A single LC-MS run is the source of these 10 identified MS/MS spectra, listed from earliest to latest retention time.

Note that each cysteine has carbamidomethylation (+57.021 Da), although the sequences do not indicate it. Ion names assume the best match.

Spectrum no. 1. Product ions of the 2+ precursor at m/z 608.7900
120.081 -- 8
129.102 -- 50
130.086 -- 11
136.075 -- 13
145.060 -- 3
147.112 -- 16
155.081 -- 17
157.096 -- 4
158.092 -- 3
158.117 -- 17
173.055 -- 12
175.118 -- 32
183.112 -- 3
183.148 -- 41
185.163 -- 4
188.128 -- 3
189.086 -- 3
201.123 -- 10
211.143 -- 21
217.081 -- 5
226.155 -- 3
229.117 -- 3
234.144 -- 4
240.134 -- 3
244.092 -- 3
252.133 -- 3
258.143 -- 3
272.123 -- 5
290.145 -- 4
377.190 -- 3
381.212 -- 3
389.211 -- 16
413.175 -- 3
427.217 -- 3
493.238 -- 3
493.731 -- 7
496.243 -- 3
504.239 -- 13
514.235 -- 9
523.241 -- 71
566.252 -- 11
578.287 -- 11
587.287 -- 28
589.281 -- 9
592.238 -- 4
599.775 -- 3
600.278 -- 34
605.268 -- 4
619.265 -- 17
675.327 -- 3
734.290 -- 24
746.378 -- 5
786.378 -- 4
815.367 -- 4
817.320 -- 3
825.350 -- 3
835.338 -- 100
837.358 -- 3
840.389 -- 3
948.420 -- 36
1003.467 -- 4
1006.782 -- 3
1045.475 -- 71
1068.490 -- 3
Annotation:
- y(1), 175.118
- y(2), 290.145
- y(3), 389.211
- y(4), 504.239
- y(5), 619.265
- y(6), 734.290
- y(7), 835.338
- y(8), 948.420
- y(9), 1045.475
- y(9)++, 523.241
- y(1)-NH3, 158.092
- y(7)-H2O, 817.320
- y(9)-H2O++, 514.235
- b(2)-NH3, 252.133
- prec-NH3++, 600.278
- internal PI-CO, 183.148
- internal TD-CO, 189.086
- internal PI, 211.143
- internal TD, 217.081
- internal PITD, 427.217
Best match: (+43.01)-KPITDDDVDR 0.99

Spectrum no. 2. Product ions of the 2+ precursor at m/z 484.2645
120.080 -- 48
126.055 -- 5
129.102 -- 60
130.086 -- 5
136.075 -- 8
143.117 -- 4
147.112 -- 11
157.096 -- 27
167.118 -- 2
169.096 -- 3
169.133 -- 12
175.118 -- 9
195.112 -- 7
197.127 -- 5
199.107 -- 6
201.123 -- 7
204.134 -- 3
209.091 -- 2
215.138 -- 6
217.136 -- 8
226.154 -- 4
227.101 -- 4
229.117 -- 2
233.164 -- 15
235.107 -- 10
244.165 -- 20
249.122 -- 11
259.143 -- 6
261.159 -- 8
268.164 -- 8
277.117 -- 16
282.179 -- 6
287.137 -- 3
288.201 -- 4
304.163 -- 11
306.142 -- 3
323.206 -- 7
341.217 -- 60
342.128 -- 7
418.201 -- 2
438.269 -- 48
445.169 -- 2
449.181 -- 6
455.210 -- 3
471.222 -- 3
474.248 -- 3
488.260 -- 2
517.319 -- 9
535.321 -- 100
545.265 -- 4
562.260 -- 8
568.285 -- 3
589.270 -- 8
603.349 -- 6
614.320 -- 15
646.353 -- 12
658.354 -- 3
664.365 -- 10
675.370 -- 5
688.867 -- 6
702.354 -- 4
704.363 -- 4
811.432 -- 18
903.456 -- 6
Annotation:
- y(1), 147.112
- y(2), 244.165
- y(3), 341.217
- y(4), 438.269
- y(5), 535.321
- y(5)++, 268.164
- y(6), 664.365
- y(7), 811.432
- b(1), 157.096
- b(2), 304.163
- y(1)-NH3, 130.086
- y(2)-H2O, 226.154
- y(3)-H2O, 323.206
- y(6)-H2O, 646.353
- a(1), 129.102
- internal PP-CO, 167.118
- internal PP, 195.112
- internal EP-CO, 199.107
- internal EP-H2O, 209.091
- internal EP, 227.101
- internal FE-CO, 249.122
- internal FE, 277.117
- internal FEPP, 471.222
- imm(F), 120.080
Best match: (+43.01)-IFEPPPPK 0.99

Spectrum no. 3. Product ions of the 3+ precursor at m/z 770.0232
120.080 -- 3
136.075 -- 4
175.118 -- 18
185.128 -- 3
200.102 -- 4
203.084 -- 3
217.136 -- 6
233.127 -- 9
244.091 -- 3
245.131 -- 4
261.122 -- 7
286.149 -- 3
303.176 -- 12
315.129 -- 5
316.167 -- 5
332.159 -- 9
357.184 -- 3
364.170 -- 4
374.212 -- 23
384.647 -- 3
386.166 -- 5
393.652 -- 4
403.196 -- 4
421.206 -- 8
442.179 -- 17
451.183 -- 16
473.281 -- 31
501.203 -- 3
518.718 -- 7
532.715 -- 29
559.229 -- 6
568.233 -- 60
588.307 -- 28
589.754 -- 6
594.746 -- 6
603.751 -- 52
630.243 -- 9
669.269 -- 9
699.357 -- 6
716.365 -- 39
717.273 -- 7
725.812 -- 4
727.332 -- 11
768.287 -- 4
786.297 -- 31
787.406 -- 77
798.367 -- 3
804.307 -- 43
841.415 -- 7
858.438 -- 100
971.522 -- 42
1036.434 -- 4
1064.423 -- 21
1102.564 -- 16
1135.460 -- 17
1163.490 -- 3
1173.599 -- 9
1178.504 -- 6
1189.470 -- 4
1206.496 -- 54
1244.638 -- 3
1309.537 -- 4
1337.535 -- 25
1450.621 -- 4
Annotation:
- y(1), 175.118
- y(2), 303.176
- y(3), 374.212
- y(4), 473.281
- y(5), 588.307
- y(6), 716.365
- y(7), 787.406
- y(8), 858.438
- y(9), 971.522
- y(10), 1102.564
- y(11), 1173.599
- y(12), 1244.638
- b(4), 501.203
- b(5), 630.243
- b(6), 717.273
- b(7), 804.307
- b(8)++, 451.183
- b(9), 1064.423
- b(9)++, 532.715
- b(10), 1135.460
- b(10)++, 568.233
- b(11), 1206.496
- b(11)++, 603.751
- b(12), 1337.535
- b(12)++, 669.269
- b(13), 1450.621
- b(13)++, 725.812
- y(2)-NH3, 286.149
- y(3)-NH3, 357.184
- y(8)-NH3, 841.415
- y(8)-NH3++, 421.206
- b(7)-H2O, 786.297
- b(7)-H2O++, 393.652
- b(8)-H2O++, 442.179
- b(10)-H2O++, 559.229
- b(11)-NH3, 1189.470
- b(11)-H2O++, 594.746
- a(9), 1036.434
- a(11), 1178.504
- a(12), 1309.537
- internal LA, 185.128
- internal AQ, 200.102
- internal AM, 203.084
- internal ML-CO, 217.136
- internal PY-CO, 233.127
- internal QD, 244.091
- internal ML, 245.131
- internal PY, 261.122
- internal AQD, 315.129
- internal AML, 316.167
- internal PYA, 332.159
- internal AAQD, 386.166
- internal PYAA, 403.196
- imm(Y), 136.075
Best match: (+43.01)-ADRDESSPYAAMLAAQDVAQR 0.99

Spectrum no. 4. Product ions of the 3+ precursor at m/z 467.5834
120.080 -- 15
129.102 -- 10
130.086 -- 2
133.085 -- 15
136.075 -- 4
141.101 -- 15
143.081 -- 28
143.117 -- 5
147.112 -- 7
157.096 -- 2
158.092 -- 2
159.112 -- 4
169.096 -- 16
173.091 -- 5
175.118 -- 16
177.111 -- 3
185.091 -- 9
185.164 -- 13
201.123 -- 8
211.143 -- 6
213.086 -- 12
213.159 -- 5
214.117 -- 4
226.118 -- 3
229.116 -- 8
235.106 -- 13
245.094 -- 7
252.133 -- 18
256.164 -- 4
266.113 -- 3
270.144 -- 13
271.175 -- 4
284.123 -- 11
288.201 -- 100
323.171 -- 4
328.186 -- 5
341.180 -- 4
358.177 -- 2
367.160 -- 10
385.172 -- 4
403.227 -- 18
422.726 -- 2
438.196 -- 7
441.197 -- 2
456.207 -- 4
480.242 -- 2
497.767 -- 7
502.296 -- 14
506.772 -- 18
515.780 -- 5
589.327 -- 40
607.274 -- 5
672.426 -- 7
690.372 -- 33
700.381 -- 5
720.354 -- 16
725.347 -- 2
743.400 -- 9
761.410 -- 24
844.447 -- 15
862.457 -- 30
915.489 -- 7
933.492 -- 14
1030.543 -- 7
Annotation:
- y(1), 175.118
- y(2), 288.201
- y(3), 403.227
- y(4), 502.296
- y(5), 589.327
- y(6), 690.372
- y(7), 761.410
- y(8), 862.457
- y(9), 933.492
- y(10), 1030.543
- y(10)++, 515.780
- b(1), 143.081
- b(2), 256.164
- y(1)-NH3, 158.092
- y(2)-NH3, 271.175
- y(7)-H2O, 743.400
- y(8)-H2O, 844.447
- y(8)-H2O++, 422.726
- y(9)-H2O, 915.489
- y(10)-H2O++, 506.772
- internal PA-CO, 141.101
- internal PA, 169.096
- internal AT, 173.091
- internal DP-CO, 185.091
- internal ID-CO, 201.123
- internal DP, 213.086
- internal ID, 229.116
- internal PAT-H2O, 252.133
- internal PAT, 270.144
- internal DPA, 284.123
- internal VDL, 328.186
- internal PATA, 341.180
- internal DPAT, 385.172
Best match: (+43.01)-VIDPATATSVDLR 0.99

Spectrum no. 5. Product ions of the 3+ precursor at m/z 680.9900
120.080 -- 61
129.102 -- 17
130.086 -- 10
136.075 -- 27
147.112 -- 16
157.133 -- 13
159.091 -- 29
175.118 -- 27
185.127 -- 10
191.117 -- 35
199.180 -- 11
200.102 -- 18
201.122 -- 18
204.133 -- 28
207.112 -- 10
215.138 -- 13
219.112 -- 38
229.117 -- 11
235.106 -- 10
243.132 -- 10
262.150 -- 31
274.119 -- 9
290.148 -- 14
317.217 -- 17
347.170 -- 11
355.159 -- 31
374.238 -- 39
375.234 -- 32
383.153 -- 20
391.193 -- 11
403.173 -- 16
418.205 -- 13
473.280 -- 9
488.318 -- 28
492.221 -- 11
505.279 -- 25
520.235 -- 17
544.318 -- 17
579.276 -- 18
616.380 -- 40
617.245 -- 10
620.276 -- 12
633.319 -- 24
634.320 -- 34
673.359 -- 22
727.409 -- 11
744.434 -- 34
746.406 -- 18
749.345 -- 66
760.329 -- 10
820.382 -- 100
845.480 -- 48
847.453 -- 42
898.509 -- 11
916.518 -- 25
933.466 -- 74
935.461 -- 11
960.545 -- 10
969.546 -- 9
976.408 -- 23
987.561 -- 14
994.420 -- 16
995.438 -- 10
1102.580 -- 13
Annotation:
- y(1), 147.112
- y(2), 204.133
- y(3), 317.217
- y(4), 374.238
- y(5), 505.279
- y(6), 634.320
- y(7), 749.345
- y(8), 820.382
- y(9), 933.466
- b(2), 235.106
- b(4), 492.221
- b(5), 620.276
- b(9), 994.420
- y(1)-H2O, 129.102
- y(1)-NH3, 130.086
- b(3)-H2O, 403.173
- b(9)-H2O, 976.408
- a(2), 207.112
- internal LA-CO, 157.133
- internal LA, 185.127
- internal AQ, 200.102
- internal TI, 215.138
- internal SW, 274.119
- imm(F), 120.080
- imm(W), 159.091
Best match: FSWAQGTDTILADEMGLGK isolated at M+1 0.90

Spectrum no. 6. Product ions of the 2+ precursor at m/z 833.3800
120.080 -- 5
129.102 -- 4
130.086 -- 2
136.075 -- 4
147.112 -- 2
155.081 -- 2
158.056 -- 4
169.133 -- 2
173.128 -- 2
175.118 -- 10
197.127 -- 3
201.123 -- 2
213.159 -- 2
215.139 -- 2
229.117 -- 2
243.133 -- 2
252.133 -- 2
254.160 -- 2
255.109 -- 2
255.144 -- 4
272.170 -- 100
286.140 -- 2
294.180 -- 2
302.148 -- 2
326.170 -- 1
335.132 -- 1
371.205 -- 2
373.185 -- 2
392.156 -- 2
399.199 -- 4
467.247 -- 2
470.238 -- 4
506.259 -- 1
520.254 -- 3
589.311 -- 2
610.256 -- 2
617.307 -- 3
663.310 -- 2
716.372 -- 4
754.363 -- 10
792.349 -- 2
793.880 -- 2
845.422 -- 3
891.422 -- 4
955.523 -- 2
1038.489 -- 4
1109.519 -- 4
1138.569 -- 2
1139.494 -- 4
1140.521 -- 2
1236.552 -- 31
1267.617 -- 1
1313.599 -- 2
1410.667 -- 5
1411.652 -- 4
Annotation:
- y(1), 175.118
- y(2), 272.170
- y(5), 663.310
- y(6), 792.349
- y(7), 891.422
- y(8), 1038.489
- y(9), 1109.519
- y(11), 1313.599
- y(12), 1410.667
- y(13)++, 754.363
- b(1), 158.056
- b(2), 255.109
- y(2)-H2O, 254.160
- y(2)-NH3, 255.144
- b(3)-NH3, 335.132
- b(4)-NH3, 392.156
- b(6)-NH3, 610.256
- internal PG, 155.081
- internal VE-CO, 201.123
- internal VE, 229.117
- internal PPG, 252.133
- internal PGF, 302.148
- internal PGFA, 373.185
- internal PPGF, 399.199
- internal PPGFA, 470.238
- internal PGFAF, 520.254
- internal PPGFAF, 617.307
- imm(F), 120.080
Best match: (+43.01)-NPPGFAFVEFEDPR isolated at M+1 0.85

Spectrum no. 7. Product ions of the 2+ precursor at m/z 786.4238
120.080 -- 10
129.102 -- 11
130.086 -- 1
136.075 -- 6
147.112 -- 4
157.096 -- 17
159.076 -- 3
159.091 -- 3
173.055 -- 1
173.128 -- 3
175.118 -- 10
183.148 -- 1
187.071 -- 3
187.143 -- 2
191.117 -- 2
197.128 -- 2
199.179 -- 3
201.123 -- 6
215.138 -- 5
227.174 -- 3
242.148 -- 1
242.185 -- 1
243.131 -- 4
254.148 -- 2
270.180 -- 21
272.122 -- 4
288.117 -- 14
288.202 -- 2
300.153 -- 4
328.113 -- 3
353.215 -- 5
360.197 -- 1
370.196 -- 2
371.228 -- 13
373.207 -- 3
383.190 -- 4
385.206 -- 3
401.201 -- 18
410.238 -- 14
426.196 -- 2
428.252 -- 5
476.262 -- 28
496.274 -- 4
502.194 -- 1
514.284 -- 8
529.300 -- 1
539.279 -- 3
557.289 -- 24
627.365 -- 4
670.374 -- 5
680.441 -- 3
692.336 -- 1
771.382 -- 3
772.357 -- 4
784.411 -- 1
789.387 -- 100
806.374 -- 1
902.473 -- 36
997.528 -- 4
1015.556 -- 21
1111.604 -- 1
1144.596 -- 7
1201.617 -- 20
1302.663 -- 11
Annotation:
- y(1), 175.118
- y(2), 288.202
- y(4), 476.262
- y(6), 692.336
- y(7), 789.387
- y(8), 902.473
- y(9), 1015.556
- y(10), 1144.596
- y(11), 1201.617
- y(12), 1302.663
- b(1), 157.096
- b(2), 270.180
- b(3), 371.228
- b(4), 428.252
- b(5), 557.289
- b(6), 670.374
- y(7)-H2O, 771.382
- y(7)-NH3, 772.357
- b(3)-H2O, 353.215
- b(4)-H2O, 410.238
- b(5)-H2O, 539.279
- a(1), 129.102
- a(2), 242.185
- internal TG, 159.076
- internal DG, 173.055
- internal GE, 187.071
- internal LT-CO, 187.143
- internal LT-H2O, 197.128
- internal LL-CO, 199.179
- internal LT, 215.138
- internal LL, 227.174
- internal EL, 243.131
- internal TGE, 288.117
- internal GEL, 300.153
- internal LTGE, 401.201
- internal PTDGM, 502.194
Best match: (+43.01)-LLTGELLPTDGMIR 0.99

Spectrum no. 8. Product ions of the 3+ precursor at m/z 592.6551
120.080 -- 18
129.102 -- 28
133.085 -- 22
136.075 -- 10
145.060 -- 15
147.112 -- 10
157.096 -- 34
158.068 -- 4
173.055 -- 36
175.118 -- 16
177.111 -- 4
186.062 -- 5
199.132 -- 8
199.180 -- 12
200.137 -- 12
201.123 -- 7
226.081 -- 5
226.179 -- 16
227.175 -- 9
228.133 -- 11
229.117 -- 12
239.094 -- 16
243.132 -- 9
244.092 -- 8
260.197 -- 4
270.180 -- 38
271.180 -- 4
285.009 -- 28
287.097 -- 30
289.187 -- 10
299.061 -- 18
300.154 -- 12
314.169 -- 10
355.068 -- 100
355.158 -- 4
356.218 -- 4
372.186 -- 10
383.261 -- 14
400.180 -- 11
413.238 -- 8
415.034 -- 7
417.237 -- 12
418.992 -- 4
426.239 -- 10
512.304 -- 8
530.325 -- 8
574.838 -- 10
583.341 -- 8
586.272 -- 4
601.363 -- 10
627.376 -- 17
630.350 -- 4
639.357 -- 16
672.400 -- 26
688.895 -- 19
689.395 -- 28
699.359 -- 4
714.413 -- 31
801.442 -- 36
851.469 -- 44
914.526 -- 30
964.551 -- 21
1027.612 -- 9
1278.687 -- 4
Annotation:
- y(1), 175.118
- y(4), 530.325
- y(5), 627.376
- y(6), 714.413
- y(7), 851.469
- y(7)++, 426.239
- y(8), 964.551
- y(10)++, 574.838
- y(11)++, 639.357
- y(12)++, 688.895
- b(1), 173.055
- b(2), 287.097
- b(3), 400.180
- y(7)-H2O++, 417.237
- y(11)-H2O++, 630.350
- a(1), 145.060
- a(3), 372.186
- internal VEA, 300.154
- internal EAI, 314.169
- internal ELI, 356.218
- internal IVEA, 413.238
- y(12)++ isotope, 689.395
Best match: (+43.01)-ENIVEAIIHSPELIR 0.99

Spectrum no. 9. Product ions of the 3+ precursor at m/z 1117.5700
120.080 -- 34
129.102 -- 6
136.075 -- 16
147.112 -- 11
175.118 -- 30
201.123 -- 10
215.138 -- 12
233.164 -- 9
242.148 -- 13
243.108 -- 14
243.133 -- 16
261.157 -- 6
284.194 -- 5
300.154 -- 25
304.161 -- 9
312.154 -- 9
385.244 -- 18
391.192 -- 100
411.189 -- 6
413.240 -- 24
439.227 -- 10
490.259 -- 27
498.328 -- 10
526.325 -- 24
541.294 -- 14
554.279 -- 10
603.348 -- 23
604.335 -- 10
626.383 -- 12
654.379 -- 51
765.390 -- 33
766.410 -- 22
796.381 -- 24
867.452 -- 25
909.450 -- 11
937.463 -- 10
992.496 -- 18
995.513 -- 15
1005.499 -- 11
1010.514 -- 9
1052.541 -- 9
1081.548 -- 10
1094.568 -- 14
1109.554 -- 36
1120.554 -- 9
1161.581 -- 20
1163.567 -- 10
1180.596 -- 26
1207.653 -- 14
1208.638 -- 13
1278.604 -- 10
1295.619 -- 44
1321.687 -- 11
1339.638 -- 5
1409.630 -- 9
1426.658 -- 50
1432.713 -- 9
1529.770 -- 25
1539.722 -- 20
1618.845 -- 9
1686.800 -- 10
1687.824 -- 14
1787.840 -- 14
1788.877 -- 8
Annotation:
- y(1), 175.118
- y(2), 304.161
- y(3), 391.192
- y(4), 490.259
- y(5), 603.348
- y(6), 766.410
- y(7), 867.452
- y(8), 995.513
- y(9), 1109.554
- y(10), 1180.596
- y(11), 1295.619
- y(12), 1426.658
- y(14), 1686.800
- y(15), 1787.840
- b(2), 243.133
- b(3), 300.154
- b(4), 413.240
- b(5), 526.325
- b(6), 654.379
- b(10), 1094.568
- b(11), 1207.653
- b(12), 1321.687
- y(10)-NH3, 1163.567
- y(12)-NH3, 1409.630
- b(13)-NH3, 1432.713
- a(2), 215.138
- a(4), 385.244
- a(5), 498.328
- a(6), 626.383
- internal FI-CO, 233.164
- internal IQ, 242.148
- internal NQ, 243.108
- internal FI, 261.157
- internal GLI, 284.194
- internal PDDLI, 554.279
- imm(F), 120.080
- imm(Y), 136.075
Best match: LEGLIQPDDLINQLTFIMDANQTYLVSER isolated at M+1 0.90

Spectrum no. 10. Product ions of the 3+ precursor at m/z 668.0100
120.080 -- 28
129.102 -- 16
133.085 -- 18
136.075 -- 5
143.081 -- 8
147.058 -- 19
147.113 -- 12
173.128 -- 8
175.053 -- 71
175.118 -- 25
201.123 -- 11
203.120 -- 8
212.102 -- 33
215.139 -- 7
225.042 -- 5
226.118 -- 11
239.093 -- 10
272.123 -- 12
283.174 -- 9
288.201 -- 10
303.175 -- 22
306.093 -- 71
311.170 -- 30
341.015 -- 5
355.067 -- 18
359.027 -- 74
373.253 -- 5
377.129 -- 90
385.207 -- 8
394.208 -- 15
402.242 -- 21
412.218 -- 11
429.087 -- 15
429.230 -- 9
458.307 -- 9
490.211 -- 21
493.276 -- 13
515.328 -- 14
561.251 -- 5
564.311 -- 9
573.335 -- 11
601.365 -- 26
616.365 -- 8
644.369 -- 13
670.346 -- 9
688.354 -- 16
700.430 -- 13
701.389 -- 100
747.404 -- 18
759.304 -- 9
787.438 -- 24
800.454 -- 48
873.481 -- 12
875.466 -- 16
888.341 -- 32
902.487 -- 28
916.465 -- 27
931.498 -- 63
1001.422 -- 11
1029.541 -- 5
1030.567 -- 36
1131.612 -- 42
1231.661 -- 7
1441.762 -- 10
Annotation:
- y(1), 175.118
- y(3), 303.175
- y(4), 402.242
- y(5), 515.328
- y(6), 644.369
- y(7), 701.389
- y(8), 800.454
- y(9), 931.498
- y(10), 1030.567
- y(11), 1131.612
- b(1), 175.053
- b(2), 306.093
- b(3), 377.129
- b(4), 490.211
- b(5), 561.251
- a(1), 147.058
- internal VT-CO, 173.128
- internal VT, 201.123
- internal PN, 212.102
- internal PNV, 311.170
- internal PNVT, 412.218
Best match: (+43.01)-MMAIAPNVTVMVGELVGAR 0.99

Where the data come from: The sample was obtained from Homo sapiens. Sample details: run type: fraction series; strain: HEK293; material: cells; dose: 1 mg peptide; fraction: 01. For digestion, trypsin was used. Fragmentation was done with HCD.